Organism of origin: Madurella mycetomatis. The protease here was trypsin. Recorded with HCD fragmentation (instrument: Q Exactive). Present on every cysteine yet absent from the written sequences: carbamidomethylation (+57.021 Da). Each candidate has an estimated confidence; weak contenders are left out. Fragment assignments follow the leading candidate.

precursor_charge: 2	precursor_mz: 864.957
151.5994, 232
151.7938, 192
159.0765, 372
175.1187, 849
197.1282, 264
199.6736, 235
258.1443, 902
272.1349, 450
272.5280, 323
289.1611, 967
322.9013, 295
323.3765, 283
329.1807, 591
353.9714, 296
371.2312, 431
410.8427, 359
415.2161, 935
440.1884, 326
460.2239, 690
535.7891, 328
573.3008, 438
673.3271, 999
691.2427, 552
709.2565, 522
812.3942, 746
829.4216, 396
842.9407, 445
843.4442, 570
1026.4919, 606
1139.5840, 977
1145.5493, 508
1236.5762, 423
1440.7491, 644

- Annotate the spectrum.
  159.08 b2, 175.12 y1, 258.14 b3, 272.13 y2-17, 289.16 y2, 329.18 b4, 460.22 b5, 573.30 b6, 673.33 y6, 812.39 y7-17, 829.42 y7, 1026.49 y9-17, 1139.58 y10-17, 1440.75 b14

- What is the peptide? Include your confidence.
  TGVAMIIVDRPTGENR (99%)

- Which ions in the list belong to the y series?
  y1, y2, y6 and y7.

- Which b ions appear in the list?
  b2, b3, b4, b5, b6 and b14.

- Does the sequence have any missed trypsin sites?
  Missed cleavages: none.